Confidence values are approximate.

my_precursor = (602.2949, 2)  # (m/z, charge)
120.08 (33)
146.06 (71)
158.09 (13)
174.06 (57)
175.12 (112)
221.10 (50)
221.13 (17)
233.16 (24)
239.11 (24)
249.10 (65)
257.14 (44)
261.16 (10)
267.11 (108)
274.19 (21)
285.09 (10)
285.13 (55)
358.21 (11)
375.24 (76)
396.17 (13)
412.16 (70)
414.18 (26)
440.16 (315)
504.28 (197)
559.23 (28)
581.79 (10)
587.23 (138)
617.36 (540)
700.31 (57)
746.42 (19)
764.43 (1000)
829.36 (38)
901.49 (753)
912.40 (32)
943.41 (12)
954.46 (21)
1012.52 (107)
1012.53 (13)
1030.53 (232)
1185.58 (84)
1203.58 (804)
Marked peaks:
- immonium F, 120.08
- a1, 146.06
- y1-17, 158.09
- b1, 174.06
- y1, 175.12
- FI-28 internal, 233.16
- EH-28 internal, 239.11
- EH-18 internal, 249.10
- HF-28 internal, 257.14
- FI internal, 261.16
- EH internal, 267.11
- y2, 274.19
- b2-18, 285.09
- HF internal, 285.13
- y3-17, 358.21
- y3, 375.24
- EHF-18 internal, 396.17
- a3, 412.16
- EHF internal, 414.18
- b3, 440.16
- y4, 504.28
- a4, 559.23
- b4, 587.23
- y5, 617.36
- b5, 700.31
- y6-18, 746.42
- y6, 764.43
- b6, 829.36
- y7, 901.49
- b7-18, 912.40
- y8-18, 1012.52
- y8, 1030.53
- precursor, 1203.58
Potential peptides:
- (+42.01)-MEHFIETVR (confidence 0.99)
Precursor mass error: -0.1 ppm; Share of listed intensity explained: 96%; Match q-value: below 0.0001; Precursor neutral mass: 1202.575 Da; Order not shown by the fragments: none

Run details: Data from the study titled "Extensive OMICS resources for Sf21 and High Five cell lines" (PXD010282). The study covers Spodoptera frugiperda and Trichoplusia ni. Sample details: strain: High Five; material: cells; extract: tryptic peptides, high pH reversed-phase prefractionated; method: MaxQuant Andromeda peak list, HCD FTMS. Proteolytic enzyme: trypsin. Fragment m/z values are singly charged equivalents where a charge could be assigned, and as recorded otherwise.